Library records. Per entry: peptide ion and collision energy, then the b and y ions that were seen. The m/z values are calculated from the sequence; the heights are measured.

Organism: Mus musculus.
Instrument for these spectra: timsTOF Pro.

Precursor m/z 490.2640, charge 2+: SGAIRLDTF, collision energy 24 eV
BEGIN PEAKS
[329.182 14] <b4>
[382.161 11] <y3>
[485.283 43] <b5>
[495.245 6] <y4>
[598.367 39] <b6>
[651.346 76] <y5>
[713.394 86] <b7>
[764.430 79] <y6>
[814.442 100] <b8>
[835.467 52] <y7>
[892.489 24] <y8>
END PEAKS

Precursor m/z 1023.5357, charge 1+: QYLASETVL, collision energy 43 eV
BEGIN PEAKS
[405.213 37] <b3>
[476.250 43] <b4>
[548.293 100] <y5>
[563.282 71] <b5>
[619.330 43] <y6>
[692.325 53] <b6>
[732.414 40] <y7>
[793.373 54] <b7>
[892.441 25] <b8>
END PEAKS

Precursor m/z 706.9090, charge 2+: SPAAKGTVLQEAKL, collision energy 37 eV
BEGIN PEAKS
[327.166 44] <b4>
[331.234 100] <y3>
[455.261 42] <b5>
[460.277 37] <y4>
[512.283 40] <b6>
[588.335 18] <y5>
[613.330 85] <b7>
[701.419 68] <y6>
[712.399 39] <b8>
[800.488 53] <y7>
[825.483 32] <b9>
[901.535 53] <y8>
[953.541 50] <b10>
[958.557 35] <y9>
[1082.584 32] <b11>
[1086.652 97] <y10>
END PEAKS

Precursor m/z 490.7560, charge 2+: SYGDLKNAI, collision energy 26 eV
BEGIN PEAKS
[308.124 23] <b3>
[317.182 22] <y3>
[423.151 19] <b4>
[445.277 26] <y4>
[558.361 29] <y5>
[664.330 21] <b6>
[673.388 21] <y6>
[730.409 100] <y7>
[778.373 25] <b7>
[849.410 37] <b8>
[893.473 32] <y8>
END PEAKS

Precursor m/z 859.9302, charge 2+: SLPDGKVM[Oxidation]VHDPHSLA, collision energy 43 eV
BEGIN PEAKS
[427.230 57] <y4>
[524.283 52] <y5>
[639.310 54] <y6>
[776.369 100] <y7>
[875.437 26] <y8>
[943.492 13] <b9>
END PEAKS

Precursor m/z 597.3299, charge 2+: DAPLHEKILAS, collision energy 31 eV
BEGIN PEAKS
[397.208 98] <b4>
[531.350 83] <y5>
[534.267 71] <b5>
[660.393 95] <y6>
[663.310 40] <b6>
[791.405 70] <b7>
[797.452 79] <y7>
[904.489 100] <b8>
[910.536 87] <y8>
[1017.573 68] <b9>
END PEAKS

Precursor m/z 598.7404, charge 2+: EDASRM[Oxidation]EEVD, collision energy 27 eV
BEGIN PEAKS
[316.114 50] <b3>
[559.247 53] <b5>
[638.234 72] <y5>
[706.282 43] <b6>
[794.335 8] <y6>
[835.325 71] <b7>
[881.367 100] <y7>
[952.404 42] <y8>
[964.368 75] <b8>
[1063.436 39] <b9>
[1067.431 8] <y9>
END PEAKS

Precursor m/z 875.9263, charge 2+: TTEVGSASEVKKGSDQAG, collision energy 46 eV
BEGIN PEAKS
[332.145 48] <b3>
[431.214 42] <b4>
[488.235 44] <b5>
[646.304 99] <b7>
[662.310 25] <y7>
[790.405 98] <y8>
[889.474 100] <y9>
[961.447 74] <b10>
END PEAKS

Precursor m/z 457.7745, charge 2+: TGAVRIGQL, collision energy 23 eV
BEGIN PEAKS
[329.182 18] <b4>
[430.266 55] <y4>
[485.283 71] <b5>
[586.367 66] <y5>
[598.367 21] <b6>
[655.389 51] <b7>
[685.436 100] <y6>
[756.473 58] <y7>
[783.447 40] <b8>
[813.494 85] <y8>
END PEAKS

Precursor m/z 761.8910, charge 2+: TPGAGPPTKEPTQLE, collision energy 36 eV
BEGIN PEAKS
[327.166 78] <b4>
[384.188 73] <b5>
[389.203 54] <y3>
[481.241 96] <b6>
[578.293 24] <b7>
[587.304 72] <y5>
[679.341 62] <b8>
[716.346 100] <y6>
[807.436 68] <b9>
[844.441 32] <y7>
[936.479 15] <b10>
[1033.531 39] <b11>
[1042.542 28] <y9>
END PEAKS

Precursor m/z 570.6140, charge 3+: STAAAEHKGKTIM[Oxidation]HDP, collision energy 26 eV
BEGIN PEAKS
[331.161 52] <b4>
[368.156 31] <y3>
[457.724 36] <y8^2>
[491.259 56] <b10^2>
[515.192 37] <y4>
[531.241 18] <b6>
[590.301 54] <y10^2>
[654.822 44] <y11^2>
[671.843 55] <b13^2>
[690.340 39] <y12^2>
[725.859 26] <y13^2>
[729.324 51] <y6>
[740.372 36] <b14^2>
[761.378 100] <y14^2>
[797.886 32] <b15^2>
[811.901 56] <y15^2>
[914.440 56] <y8>
END PEAKS

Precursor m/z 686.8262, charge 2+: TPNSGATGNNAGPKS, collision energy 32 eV
BEGIN PEAKS
[528.241 36] <b6>
[687.342 55] <y7>
[744.363 90] <y8>
[845.411 66] <y9>
[916.448 100] <y10>
[973.470 76] <y11>
[985.433 21] <b11>
[1060.502 61] <y12>
END PEAKS

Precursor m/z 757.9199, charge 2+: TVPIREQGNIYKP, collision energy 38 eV
BEGIN PEAKS
[407.229 60] <y3>
[411.260 19] <b4>
[520.313 59] <y4>
[567.361 81] <b5>
[696.404 37] <b6>
[819.436 45] <y7>
[824.462 66] <b7>
[881.484 100] <b8>
[995.527 95] <b9>
[1104.580 37] <y9>
END PEAKS